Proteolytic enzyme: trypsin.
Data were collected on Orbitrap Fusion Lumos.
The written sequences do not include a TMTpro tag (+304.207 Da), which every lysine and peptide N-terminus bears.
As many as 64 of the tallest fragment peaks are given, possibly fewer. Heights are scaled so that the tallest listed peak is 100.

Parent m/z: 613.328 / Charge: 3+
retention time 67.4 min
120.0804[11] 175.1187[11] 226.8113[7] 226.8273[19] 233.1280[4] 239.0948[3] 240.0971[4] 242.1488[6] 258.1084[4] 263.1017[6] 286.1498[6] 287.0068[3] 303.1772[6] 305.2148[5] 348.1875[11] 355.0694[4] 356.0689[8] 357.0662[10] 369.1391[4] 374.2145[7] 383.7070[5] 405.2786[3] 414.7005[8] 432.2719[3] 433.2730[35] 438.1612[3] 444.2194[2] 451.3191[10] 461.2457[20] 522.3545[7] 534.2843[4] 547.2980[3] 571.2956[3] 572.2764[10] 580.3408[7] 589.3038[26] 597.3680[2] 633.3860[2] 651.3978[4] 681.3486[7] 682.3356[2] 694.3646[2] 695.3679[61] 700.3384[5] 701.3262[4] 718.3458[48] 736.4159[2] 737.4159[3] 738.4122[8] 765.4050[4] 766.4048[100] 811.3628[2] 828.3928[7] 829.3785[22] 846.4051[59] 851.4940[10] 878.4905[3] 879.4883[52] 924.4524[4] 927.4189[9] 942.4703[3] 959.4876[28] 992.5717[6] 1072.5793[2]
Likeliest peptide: QFDALLQEQSAQR
Match probability: 0.99
Modified residues: only the fixed ones | Formula: C73[13C]7H129N21[15N]2O26 | Matched intensity: 80% | Cleavages seen: 12 of 12 | Measured neutral mass: 1836.962 Da
Annotated peaks:
b_4: 766.40
b_3: 695.37
y_7: 846.41
b_5: 879.49
y_6: 718.35
b_1: 433.27
y_8: 959.49
y_5: 589.30
y_7-NH3: 829.38
y_4: 461.25
immonium F: 120.08
y_1: 175.12
a_5: 851.49
y_5-NH3: 572.28
a_4: 738.41
y_7-H2O++: 414.70
b_2: 580.34
y_3: 374.21
y_7-H2O: 828.39
y_2: 303.18
b_6: 992.57
LQ internal: 242.15
y_2-NH3: 286.15
FD internal: 263.10
y_6-H2O: 700.34
cleaved tag: 305.21
QE internal: 258.11
y_6-NH3: 701.33
QE-H2O internal: 240.10
a_1: 405.28
y_5-H2O: 571.30
y_8-NH3: 942.47
y_9: 1072.58
y_4-NH3: 444.22